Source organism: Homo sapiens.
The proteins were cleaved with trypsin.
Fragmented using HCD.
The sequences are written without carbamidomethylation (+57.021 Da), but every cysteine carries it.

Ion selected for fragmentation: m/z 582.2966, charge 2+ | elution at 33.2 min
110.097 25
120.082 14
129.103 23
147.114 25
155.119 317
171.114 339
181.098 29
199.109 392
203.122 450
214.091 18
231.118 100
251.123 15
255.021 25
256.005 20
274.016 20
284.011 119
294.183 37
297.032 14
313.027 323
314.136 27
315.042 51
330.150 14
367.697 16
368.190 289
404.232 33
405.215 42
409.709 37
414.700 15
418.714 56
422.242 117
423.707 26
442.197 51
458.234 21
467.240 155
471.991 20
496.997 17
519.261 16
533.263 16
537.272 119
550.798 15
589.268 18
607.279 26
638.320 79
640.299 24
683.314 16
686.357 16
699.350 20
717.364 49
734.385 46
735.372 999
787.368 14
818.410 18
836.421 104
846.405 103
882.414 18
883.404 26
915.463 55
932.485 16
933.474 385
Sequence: VMPTPTN[Deamidated]QFK
Estimated confidence: very high, 99%
Mods: deamidation on N7; Chemical formula: C52H82N12O16S; Calculated mass: 1162.5692 Da; Precursor mass error: +8.1 ppm; Bond coverage: 8 of 9; Protein: G2 and S phase-expressed protein 1 (GTSE1, Q9NYZ3); Organism: Homo sapiens; Measured neutral mass: 1162.579 Da; Residues whose order the peaks leave open: V1-M2
Annotated peaks: imm(F) 120.082; y1-H2O 129.103; y1 147.114; internal PT-CO 171.114; internal PT-H2O 181.098; internal PT 199.109; a2 203.122; b2 231.118; y2 294.183; internal PTN[Deamidated] 314.136; internal MPT 330.150; y6++ 368.190; y3-H2O 404.232; y3-NH3 405.215; y7-H2O++ 409.709; y7++ 418.714; y3 422.242; internal PTN[Deamidated]Q 442.197; y8-H2O++ 458.234; y8++ 467.240; y4-H2O 519.261; y4 537.272; internal PTN[Deamidated]QF 589.268; y5 638.320; internal PTPTN[Deamidated]Q 640.299; y6-H2O 717.364; y6 735.372; y7-H2O 818.410; y7 836.421; y8-H2O 915.463; y8 933.474